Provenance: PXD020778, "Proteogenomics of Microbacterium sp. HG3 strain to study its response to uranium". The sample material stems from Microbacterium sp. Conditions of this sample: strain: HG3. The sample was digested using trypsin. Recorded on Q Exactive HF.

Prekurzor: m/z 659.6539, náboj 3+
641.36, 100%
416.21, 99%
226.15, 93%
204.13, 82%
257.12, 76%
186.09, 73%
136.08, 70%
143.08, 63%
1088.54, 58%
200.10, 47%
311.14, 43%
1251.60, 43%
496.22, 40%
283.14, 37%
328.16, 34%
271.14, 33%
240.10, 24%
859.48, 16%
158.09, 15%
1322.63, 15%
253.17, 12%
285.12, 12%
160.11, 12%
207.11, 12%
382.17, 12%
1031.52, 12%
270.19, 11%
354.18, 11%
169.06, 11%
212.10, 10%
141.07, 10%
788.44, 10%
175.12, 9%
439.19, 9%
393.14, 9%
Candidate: AAQGAANAAYGGDAFPKPDGK 99%
Precursor error: +0.5 ppm; Bonds covered: 11 of 20; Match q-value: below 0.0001; Precursor neutral mass: 1975.940 Da
Interpreted peaks: 641.36 -> y6; 416.21 -> y4; 226.15 -> int. PK; 204.13 -> y2; 257.12 -> int. AQG; 186.09 -> int. QG; 136.08 -> immonium Y; 143.08 -> b2; 1088.54 -> y11; 200.10 -> int. AQ; 311.14 -> b4-NH3; 1251.60 -> y12; 328.16 -> b4; 271.14 -> b3; 859.48 -> y8; 158.09 -> int. QG-CO; 1322.63 -> y13; 382.17 -> b5-NH3; 1031.52 -> y10